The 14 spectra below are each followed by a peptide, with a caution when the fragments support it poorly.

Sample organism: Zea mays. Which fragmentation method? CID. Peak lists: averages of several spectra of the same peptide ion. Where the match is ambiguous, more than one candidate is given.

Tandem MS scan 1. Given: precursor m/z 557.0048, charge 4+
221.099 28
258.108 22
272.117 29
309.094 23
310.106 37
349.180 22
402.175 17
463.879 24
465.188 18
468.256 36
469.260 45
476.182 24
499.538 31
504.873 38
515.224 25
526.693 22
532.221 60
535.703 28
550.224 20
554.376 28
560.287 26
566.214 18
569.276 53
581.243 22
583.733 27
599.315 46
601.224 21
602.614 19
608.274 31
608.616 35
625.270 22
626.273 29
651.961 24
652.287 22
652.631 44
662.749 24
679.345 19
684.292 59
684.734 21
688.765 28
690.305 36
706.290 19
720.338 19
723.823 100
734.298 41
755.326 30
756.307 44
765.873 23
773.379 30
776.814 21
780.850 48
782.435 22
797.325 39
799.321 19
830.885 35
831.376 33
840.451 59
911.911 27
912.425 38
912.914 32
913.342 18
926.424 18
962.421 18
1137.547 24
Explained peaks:
y3 +SSR 349.180
y5 +HI 599.315
y7 +LQ 840.451
y9 +HC[+57.0215] 1137.547
y9^2 569.276
y11^3 +HD 463.879
y12^2 +G 723.823
y13^2 +N 780.850
y15^2 +YV 911.911
y15^3 608.274
y16^3 +M 651.961
y17^3 +D 690.305
b3 +GVD 272.117
b5 +MY 566.214
b16^3 626.273
b18^3 +SS 684.292
y9-H2O^2 560.287
b10-H2O^2 535.703
b12-NH3^2 684.734
int. GHD 310.106
int. C[+57.0215]LQ 402.175
y15^3 M+1 608.616
y16^3 M+1 652.287
y16^3 M+2 652.631
y15^2 M+1 912.425
y15^2 M+2 912.914
Top candidate: GVDMYVNGHDHC[+57.0215]LQHISSR - 0.99

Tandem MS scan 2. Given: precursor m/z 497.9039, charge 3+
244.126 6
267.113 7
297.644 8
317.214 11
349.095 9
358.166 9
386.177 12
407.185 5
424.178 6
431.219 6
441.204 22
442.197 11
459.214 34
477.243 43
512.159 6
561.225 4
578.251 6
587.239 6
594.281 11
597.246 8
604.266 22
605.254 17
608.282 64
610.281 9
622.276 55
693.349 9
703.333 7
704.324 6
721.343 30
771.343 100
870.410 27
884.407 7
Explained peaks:
y3 +GLK 317.214
y4 +C[+57.0215] 477.243
y5 +M 608.282
y6 +Y 771.343
y6^2 386.177
y7 +V 870.410
b2 +KD 244.126
b3 +N 358.166
b4 +T 459.214
b5 +Y 622.276
b6 +V 721.343
b7 +Y 884.407
b4-H2O 441.204
b5-H2O 604.266
b5-NH3 605.254
b6-H2O 703.333
a4 431.219
a5 594.281
a6 693.349
int. MC[+57.0215]G 349.095
int. YMC[+57.0215]G 512.159
b6-H2O M+1 704.324
Top candidate: KDNTYVYMC[+57.0215]GLK - 0.99

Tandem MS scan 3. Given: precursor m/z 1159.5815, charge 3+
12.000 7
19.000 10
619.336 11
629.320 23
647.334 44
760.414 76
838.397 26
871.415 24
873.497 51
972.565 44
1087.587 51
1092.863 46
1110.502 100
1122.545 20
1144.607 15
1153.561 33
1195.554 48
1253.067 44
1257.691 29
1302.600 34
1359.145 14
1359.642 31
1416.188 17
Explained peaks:
y7 838.397
y15^2 871.415
y19^2 1110.502
y21^2 +GI 1195.554
y22^2 +D 1253.067
y23^2 +V 1302.600
y24^2 +L 1359.145
y29^3 1092.863
b6 647.334
b7 +L 760.414
b8 +L 873.497
b9 +V 972.565
b10 +D 1087.587
b11 +G 1144.607
b12 +I 1257.691
b6-H2O 629.320
a6 619.336
parent-H2O^3 1153.561
y24^2 M+1 1359.642
Top candidate: ISPVSYLLVDGIPHEDHMNHTALVLTC[+57.0215]TSTR - 0.90

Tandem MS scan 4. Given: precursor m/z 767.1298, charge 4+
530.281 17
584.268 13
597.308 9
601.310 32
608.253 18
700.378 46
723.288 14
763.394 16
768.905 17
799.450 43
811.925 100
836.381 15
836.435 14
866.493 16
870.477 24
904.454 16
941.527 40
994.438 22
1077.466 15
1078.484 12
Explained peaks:
y4 530.281
y5 +A 601.310
y6 +V 700.378
y7 +V 799.450
y8 +A 870.477
y9 +A 941.527
y15^2 763.394
y16^2 +P 811.925
y18^2 +NA 904.454
b7 723.288
b8 +L 836.381
b10 +TG 994.438
y5-NH3 584.268
b11-H2O 1077.466
b11-H2O M+1 1078.484
Top candidate: LGFGC[+57.0215]MGLTGTYNAPLGDEAVAAVVAHAFR - 0.90

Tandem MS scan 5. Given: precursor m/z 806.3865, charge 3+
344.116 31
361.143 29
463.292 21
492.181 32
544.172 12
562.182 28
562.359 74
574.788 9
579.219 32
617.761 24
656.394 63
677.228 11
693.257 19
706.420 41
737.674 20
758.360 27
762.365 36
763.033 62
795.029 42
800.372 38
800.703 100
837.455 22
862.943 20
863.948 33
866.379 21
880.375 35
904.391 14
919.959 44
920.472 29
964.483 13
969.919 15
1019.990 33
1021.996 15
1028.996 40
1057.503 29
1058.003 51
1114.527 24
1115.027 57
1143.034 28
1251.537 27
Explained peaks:
y4 361.143
y5 +M 492.181
y6 +S 579.219
y7 +N 693.257
y12 1251.537
b4 463.292
b5 +V 562.359
b7 +GS 706.420
b8 +M 837.455
b17^2 862.943
b18^2 +N 919.959
b20^2 +SM 1028.996
b21^2 +G 1057.503
b22^2 +N 1114.527
b23^2 +G 1143.034
y4-NH3 344.116
y6-NH3 562.182
y12-NH3^2 617.761
b12-H2O^2 574.788
b20-H2O^2 1019.990
parent-H2O^3 800.372
parent-NH3^3 800.703
b18^2 M+1 920.472
b21^2 M+1 1058.003
b22^2 M+1 1115.027
Top candidate: HIVLVGSMGGTNPNHPLNSMGNGN - 0.99

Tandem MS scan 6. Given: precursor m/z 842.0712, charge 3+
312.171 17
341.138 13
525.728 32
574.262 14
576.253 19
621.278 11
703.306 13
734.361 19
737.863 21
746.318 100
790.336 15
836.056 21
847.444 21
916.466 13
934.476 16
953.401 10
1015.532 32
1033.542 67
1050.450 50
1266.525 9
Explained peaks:
y2 +HR 312.171
y4 +FN[+0.9840] 574.262
y5 +E 703.306
y6 +S 790.336
y7 +Y 953.401
y8 +P 1050.450
y8^2 525.728
y9^2 +T 576.253
y10 +D 1266.525
y12^2 +PQ 746.318
b5 621.278
b6 +L 734.361
b7 +L 847.444
b8 +S 934.476
b9 +V 1033.542
b13^2 737.863
b8-H2O 916.466
b9-H2O 1015.532
parent-H2O^3 836.056
int. PQD 341.138
Top candidate: KAEEYLLSVPQDTPYSEFN[+0.9840]HR - 0.99

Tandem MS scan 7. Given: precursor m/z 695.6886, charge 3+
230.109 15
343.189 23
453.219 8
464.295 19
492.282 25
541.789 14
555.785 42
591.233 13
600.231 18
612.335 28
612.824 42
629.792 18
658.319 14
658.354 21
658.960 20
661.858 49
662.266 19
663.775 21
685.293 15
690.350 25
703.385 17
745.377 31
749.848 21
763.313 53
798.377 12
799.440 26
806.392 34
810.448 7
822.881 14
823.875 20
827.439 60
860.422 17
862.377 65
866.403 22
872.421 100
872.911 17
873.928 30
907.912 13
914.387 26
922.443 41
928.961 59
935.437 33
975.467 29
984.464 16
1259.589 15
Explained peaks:
y5 591.233
y6 +A 662.266
y7 +T 763.313
y8 +V 862.377
y9 +L 975.467
y11^2 +PW 629.792
y16^2 922.443
b4 492.282
b7 +PTH 827.439
b9^2 +PW 555.785
b10^2 +L 612.335
b11^2 +V 661.858
b12-H2O^2 703.385
a4 464.295
a7 799.440
Top candidate: IQLHPTHPWLVTADAN[+0.9840]DR - 0.90

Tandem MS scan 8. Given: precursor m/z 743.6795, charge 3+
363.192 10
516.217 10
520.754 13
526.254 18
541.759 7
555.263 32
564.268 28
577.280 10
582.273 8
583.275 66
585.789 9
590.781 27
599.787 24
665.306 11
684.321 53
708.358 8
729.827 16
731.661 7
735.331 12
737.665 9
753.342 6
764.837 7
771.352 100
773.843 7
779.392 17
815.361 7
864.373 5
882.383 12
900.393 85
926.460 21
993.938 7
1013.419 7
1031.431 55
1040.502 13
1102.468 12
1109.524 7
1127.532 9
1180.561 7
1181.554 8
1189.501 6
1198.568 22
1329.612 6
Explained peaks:
y3 +TSR 363.192
y4 +Y 526.254
y5 +G 583.275
y6 +T 684.321
y7 +S 771.352
y8 +E 900.393
y9 +M 1031.431
y9^2 516.217
y10 +A 1102.468
y11 +S 1189.501
y18^2 993.938
b6 708.358
b7 +A 779.392
b8 +F 926.460
b9 +N 1040.502
b9^2 520.754
b10 +S 1127.532
b10^2 564.268
b11 +A 1198.568
b11^2 599.787
b12 +M 1329.612
b12^2 665.306
b13^2 +E 729.827
y7-H2O 753.342
y8-H2O 882.383
y9-H2O 1013.419
b10-H2O 1109.524
b10-H2O^2 555.263
b11-H2O 1180.561
b11-H2O^2 590.781
parent-H2O^3 737.665
b11-H2O M+1 1181.554
Top candidate: IETLHNAFNSAMESTGYTSR - 0.99

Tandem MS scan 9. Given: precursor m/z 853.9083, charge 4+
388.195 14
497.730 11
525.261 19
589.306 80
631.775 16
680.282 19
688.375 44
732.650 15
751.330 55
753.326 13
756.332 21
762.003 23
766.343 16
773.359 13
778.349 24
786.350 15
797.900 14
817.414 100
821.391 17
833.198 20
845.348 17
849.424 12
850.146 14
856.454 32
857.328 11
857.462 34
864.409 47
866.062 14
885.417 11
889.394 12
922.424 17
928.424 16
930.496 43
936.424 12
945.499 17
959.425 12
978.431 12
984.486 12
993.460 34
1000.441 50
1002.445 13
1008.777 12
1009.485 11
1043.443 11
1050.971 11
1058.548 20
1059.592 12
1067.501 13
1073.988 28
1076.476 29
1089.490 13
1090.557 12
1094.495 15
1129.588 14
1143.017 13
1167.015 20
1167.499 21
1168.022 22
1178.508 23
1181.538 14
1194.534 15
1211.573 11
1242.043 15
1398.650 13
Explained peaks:
y5 589.306
y6 +V 688.375
y7 +E 817.414
y8 +I 930.496
y9 +Q 1058.548
y10 +A 1129.588
y18^2 1009.485
b6 680.282
b7 +A 751.330
b8 +L 864.409
b9 +E 993.460
b10 +T 1094.495
b17^2 978.431
b20^3 +EQA 762.003
b22^2 +AQ 1242.043
b23^3 +I 866.062
b10-H2O 1076.476
Top candidate: HNDELAALETWDN[+0.9840]GKPYEQAAQIEVPM[+15.9949]VAR - 0.90

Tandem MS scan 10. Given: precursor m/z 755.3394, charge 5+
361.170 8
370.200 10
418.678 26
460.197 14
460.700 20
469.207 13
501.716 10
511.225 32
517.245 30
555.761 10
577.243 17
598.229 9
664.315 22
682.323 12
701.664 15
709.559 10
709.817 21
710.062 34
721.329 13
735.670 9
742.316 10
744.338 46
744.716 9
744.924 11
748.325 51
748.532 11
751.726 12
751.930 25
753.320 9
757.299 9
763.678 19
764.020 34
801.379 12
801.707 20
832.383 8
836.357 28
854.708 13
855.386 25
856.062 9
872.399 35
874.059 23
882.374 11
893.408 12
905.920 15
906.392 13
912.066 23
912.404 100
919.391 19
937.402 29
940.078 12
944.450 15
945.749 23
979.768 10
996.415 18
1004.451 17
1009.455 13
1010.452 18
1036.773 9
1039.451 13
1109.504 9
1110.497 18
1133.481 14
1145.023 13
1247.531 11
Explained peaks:
y6 744.338
y8 +GA 872.399
y9 +H 1009.455
y10 +T 1110.497
y10^2 555.761
y15^2 832.383
y16^2 +F 905.920
y18^3 +PH 682.323
y21^3 +STG 764.020
y22^3 +I 801.707
y24^3 +GC[+57.0215] 874.059
y25^3 +N[+0.9840] 912.404
y27^3 +TT 979.768
b4 517.245
b5 +F 664.315
b6 +G 721.329
b6^2 361.170
b7 +D 836.357
b7^2 418.678
b8 +T 937.402
b8^2 469.207
b10^2 +TN[+0.9840] 577.243
b13^2 +GC[+57.0215]I 742.316
b28^3 1010.452
y8-NH3 855.386
b3-H2O 370.200
b8-H2O 919.391
b8-H2O^2 460.197
parent-H2O^5 751.726
parent-NH3^5 751.930
Top candidate: HLHEFGDTTN[+0.9840]GC[+57.0215]ISTGPHFNPN[+0.9840]NLTHGAPEDEVR - 0.30; HLHEFGDTTN[+0.9840]GC[+57.0215]ISTGPHFNPNN[+0.9840]LTHGAPEDEVR - 0.30; HLHEFGDTTN[+0.9840]GC[+57.0215]ISTGPHFN[+0.9840]PNNLTHGAPEDEVR - 0.30
Localization is not certain.

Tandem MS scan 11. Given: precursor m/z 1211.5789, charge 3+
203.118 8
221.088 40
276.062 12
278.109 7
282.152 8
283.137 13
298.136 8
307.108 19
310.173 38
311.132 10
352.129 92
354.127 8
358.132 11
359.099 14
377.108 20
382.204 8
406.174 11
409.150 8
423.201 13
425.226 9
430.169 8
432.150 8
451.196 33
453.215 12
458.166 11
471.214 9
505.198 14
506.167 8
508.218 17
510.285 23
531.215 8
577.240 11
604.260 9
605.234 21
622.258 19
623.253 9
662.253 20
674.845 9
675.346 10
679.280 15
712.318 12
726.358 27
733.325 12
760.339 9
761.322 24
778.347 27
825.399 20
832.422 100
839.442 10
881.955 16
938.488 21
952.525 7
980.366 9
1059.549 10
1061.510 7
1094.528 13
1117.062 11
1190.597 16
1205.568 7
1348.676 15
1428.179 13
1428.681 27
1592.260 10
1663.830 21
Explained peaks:
y2 +YK 310.173
y4 +SI 510.285
y6 +SE 726.358
y7 +I 839.442
y8 +L 952.525
y12 1348.676
y12^2 674.845
y15 +PFA 1663.830
y15^2 832.422
y16^2 +V 881.955
y17^2 +L 938.488
y20^2 +GNA 1059.549
y21^2 +D 1117.062
y22^2 +F 1190.597
y26^2 1428.179
y31^3 1094.528
b2 +GY 221.088
b3 +M 352.129
b4 +V 451.196
b5 +G 508.218
b6 +N 622.258
b7 +G 679.280
b8 +V 778.347
b6-NH3 605.234
b7-NH3 662.253
b8-H2O 760.339
b8-NH3 761.322
a4 423.201
parent-H2O^3 1205.568
int. C[+57.0215]D 276.062
int. DGNA 358.132
int. C[+57.0215]DT-H2O 359.099
int. C[+57.0215]DT 377.108
int. GVC[+57.0215]D 432.150
int. PFAH 453.215
b6 M+1 623.253
y12^2 M+1 675.346
y26^2 M+1 1428.681
Top candidate: GYMVGNGVC[+57.0215]DTVFDGNALVPFAHGMALISESIYK - 0.99

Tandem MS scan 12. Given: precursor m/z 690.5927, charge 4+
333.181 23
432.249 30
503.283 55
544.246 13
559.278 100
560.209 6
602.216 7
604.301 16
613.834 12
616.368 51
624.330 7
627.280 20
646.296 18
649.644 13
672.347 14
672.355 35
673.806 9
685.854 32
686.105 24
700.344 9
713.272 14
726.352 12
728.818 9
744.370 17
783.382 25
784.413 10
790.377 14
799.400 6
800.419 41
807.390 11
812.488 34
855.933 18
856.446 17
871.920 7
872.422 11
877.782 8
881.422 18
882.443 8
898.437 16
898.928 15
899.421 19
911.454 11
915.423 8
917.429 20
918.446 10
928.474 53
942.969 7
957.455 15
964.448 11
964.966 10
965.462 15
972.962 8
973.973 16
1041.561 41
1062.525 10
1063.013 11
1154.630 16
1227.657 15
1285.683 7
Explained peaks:
y2 +WK 333.181
y4 +PE 559.278
y5 +L 672.355
y6 +Q 800.419
y7 +Q 928.474
y8 +I 1041.561
y9 +I 1154.630
y10 +M 1285.683
b5 544.246
b7 +TV 744.370
b9 +GN 915.423
y7-NH3 911.454
b6-H2O 627.280
b7-H2O 726.352
b8-H2O 783.382
Top candidate: LAC[+57.0215]QATVGNADSTGQMIIQQLPEWK - 0.90

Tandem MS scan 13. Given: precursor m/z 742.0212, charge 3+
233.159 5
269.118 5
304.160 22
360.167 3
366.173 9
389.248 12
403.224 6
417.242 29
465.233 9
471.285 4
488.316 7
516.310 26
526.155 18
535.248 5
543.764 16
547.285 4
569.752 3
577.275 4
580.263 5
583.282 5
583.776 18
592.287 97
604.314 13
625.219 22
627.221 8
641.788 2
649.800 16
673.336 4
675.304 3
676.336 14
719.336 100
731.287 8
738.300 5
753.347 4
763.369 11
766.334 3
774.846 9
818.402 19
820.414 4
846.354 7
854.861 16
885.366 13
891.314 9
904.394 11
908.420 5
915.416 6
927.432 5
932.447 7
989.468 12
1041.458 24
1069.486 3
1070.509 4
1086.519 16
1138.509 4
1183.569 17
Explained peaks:
y4 547.285
y5 +G 604.314
y6 +N[+0.9840] 719.336
y6^2 360.167
y7 +V 818.402
y8 +N 932.447
y9 +G 989.468
y10 +P 1086.519
y10^2 543.764
y11 +P 1183.569
y11^2 592.287
y12^2 +D 649.800
y14^2 +SY 774.846
y15^2 +C[+57.0215] 854.861
y16^2 +V 904.394
b3 +GVF 304.160
b4 +I 417.242
b5 +V 516.310
b6 +C[+57.0215] 676.336
b7 +S 763.369
b9 +YD 1041.458
b10 +P 1138.509
y8-NH3 915.416
y10-NH3 1069.486
y10-NH3^2 535.248
y11-NH3^2 583.776
y14-NH3^2 766.334
y15-NH3^2 846.354
b8-H2O 908.420
a4 389.248
a5 488.316
int. PGN 269.118
int. PPGN 366.173
int. PPGNV 465.233
int. C[+57.0215]SYD 526.155
int. PPGNVN[+0.9840] 580.263
Top candidate: GVFIVC[+57.0215]SYDPPGNVN[+0.9840]GQRPF - 0.99

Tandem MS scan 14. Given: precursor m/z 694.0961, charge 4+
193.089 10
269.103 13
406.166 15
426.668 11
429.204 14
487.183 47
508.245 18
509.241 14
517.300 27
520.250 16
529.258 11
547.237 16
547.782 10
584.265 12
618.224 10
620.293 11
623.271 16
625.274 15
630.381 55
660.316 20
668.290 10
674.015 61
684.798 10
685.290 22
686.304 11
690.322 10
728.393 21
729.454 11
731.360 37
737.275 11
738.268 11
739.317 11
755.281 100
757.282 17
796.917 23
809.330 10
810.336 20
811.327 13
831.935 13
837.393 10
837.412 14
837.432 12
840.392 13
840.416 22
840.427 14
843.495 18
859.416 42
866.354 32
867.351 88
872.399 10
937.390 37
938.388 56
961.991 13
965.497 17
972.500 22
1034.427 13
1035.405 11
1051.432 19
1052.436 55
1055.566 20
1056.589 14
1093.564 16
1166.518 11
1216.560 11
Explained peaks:
y4 517.300
y5 +L 630.381
y6 +V 729.454
y7 +N 843.495
y9 +PD 1055.566
b2 +HM 269.103
b3 +H 406.166
b6 +SFD 755.281
b7^2 +P 426.668
b6-H2O 737.275
int. PPYA 429.204
int. HSFD 487.183
Top candidate: HMHSFDPPYAHNGVKPDNVLITQR - 0.90